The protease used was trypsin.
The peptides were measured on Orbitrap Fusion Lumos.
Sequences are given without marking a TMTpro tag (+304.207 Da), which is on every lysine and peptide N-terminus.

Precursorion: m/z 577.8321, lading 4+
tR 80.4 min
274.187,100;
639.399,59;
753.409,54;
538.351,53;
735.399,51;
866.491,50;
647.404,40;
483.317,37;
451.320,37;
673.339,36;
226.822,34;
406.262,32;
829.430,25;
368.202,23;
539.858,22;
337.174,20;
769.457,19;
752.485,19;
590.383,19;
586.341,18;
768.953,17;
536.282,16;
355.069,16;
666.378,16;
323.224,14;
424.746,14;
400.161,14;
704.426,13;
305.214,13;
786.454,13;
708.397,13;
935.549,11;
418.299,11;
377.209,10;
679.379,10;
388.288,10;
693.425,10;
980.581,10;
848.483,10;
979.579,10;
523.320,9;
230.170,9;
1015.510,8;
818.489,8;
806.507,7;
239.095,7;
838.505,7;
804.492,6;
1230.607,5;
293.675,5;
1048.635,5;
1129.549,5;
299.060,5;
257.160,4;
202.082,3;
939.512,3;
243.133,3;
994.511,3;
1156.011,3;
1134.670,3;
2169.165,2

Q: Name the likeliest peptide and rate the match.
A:
1. IKDLTNWGVHFDVR (firm, 99%)

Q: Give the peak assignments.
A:
  274.187 y2
  536.282 y4
  673.339 y5
  337.174 y5^2+
  829.430 y7
  1015.510 y8
  1129.549 y9
  1230.607 y10
  418.299 b1
  483.317 b3^2+
  539.858 b4^2+
  590.383 b5^2+
  647.404 b6^2+
  768.953 b8^2+
  818.489 b9^2+
  257.160 y2-17
  400.161 internal HFD
  305.214 tag ion
  769.457 b8^2+ iso1
Probable co-eluting peptide: TPYSILLTSK, charge 3, m/z 577.69; its peaks: y1 451.320, y2 538.351, y3 639.399, b3 666.378, y4 752.485, b4 753.409, b5 866.491, b6 979.579